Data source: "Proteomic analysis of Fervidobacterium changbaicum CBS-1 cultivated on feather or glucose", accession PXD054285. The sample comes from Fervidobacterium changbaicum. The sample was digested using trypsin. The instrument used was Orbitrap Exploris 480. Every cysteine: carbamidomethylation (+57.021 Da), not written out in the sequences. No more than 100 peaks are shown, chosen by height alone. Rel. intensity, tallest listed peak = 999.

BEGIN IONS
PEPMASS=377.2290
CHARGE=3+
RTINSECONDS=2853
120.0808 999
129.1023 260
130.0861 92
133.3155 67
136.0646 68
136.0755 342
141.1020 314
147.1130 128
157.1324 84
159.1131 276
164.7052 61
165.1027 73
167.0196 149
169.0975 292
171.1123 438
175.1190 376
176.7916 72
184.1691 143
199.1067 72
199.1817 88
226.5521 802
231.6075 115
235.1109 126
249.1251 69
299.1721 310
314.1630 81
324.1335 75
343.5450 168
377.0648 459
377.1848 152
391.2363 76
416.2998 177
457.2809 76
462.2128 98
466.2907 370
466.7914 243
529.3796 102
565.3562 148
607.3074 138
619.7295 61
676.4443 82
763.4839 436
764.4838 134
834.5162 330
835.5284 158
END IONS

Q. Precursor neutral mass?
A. Result 1128.665 Da; calc: (m/z − 1.00728) × 3.

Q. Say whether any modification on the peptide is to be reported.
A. None.

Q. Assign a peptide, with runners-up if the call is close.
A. TPPASFLLKR
Est. probability: 99%
Not ruled out: nothing close

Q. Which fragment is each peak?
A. 120.08 [immonium F]; 141.10 [PA-CO internal]; 169.10 [PA internal]; 171.11 [a2]; 175.12 [y1]; 199.11 [b2]; 343.55 [y9(3+)]; 416.30 [y3]; 457.28 [y8-H2O(2+)]; 466.29 [y8(2+)]; 466.79 [y8(2+) isotope]; 529.38 [y4]; 676.44 [y5]; 763.48 [y6]; 764.48 [y6 isotope]; 834.52 [y7]